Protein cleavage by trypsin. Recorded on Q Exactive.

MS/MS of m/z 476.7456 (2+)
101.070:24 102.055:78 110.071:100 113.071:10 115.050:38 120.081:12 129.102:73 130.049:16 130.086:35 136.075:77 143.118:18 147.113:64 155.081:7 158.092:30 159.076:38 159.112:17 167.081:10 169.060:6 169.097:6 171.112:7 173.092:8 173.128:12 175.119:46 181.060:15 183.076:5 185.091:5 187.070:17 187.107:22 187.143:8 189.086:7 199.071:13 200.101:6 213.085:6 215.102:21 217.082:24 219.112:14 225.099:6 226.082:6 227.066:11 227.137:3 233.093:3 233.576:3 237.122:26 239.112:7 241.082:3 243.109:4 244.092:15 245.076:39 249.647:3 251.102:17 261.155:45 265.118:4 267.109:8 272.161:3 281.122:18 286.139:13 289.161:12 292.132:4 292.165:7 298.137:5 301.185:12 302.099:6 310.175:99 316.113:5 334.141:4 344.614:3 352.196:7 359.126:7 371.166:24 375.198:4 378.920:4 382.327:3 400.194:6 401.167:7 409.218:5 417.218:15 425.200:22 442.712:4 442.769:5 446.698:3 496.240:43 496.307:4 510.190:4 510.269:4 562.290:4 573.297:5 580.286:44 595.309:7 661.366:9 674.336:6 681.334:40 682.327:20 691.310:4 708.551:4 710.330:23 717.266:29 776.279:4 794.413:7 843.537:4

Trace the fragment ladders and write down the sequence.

The uncharged mass of the precursor at m/z 476.7456 (2+) is 951.477 Da.

y ladder, read from the C-terminal end, beginning with water plus a proton (19.018):
y1 175.119: +156.101 = R
y ion 289.161: +114.042 = possibly N, or G + G
y ion 417.218: +128.057 = Q
y ion 580.286: +163.068 = Y
y ion 681.334: +101.048 = T
y ion 794.413: +113.079 = L/I
Subtracting the last y ion from MH+: 158.07 = a gap, perhaps A + S, or G + T

Here is the b series, read from the N-terminus and starting from a proton (1.007):
b2 159.076: +158.069 = a gap, perhaps A + S, or G + T
b3 272.161: +113.085 = L/I

These singly charged ions give only part of the sequence: [gap 158.069]LTYQ[gap 114.042]R. L stands for leucine or isoleucine, which have the same mass.

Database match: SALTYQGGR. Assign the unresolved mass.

The gap of 158.069 is SA, calculated 158.069.
The gap of 114.042 is GG, calculated 114.043.
Calculated mass 951.477 Da; observed 951.477 Da.

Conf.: 99%
Labelled peaks:
175.12	y1
289.16	y3
417.22	y4
580.29	y5
681.33	y6
794.41	y7
159.08	b2
272.16	b3
158.09	y1-NH3
400.19	y4-NH3
101.07	immonium Q
136.08	immonium Y
Probably co-isolated: GGEDVADYK, 2+, precursor 477.21. Ions: b2 115.05, y1 147.11, b3 244.09, y2 310.18, y3 425.20, y4 496.24, y5 595.31, y6 710.33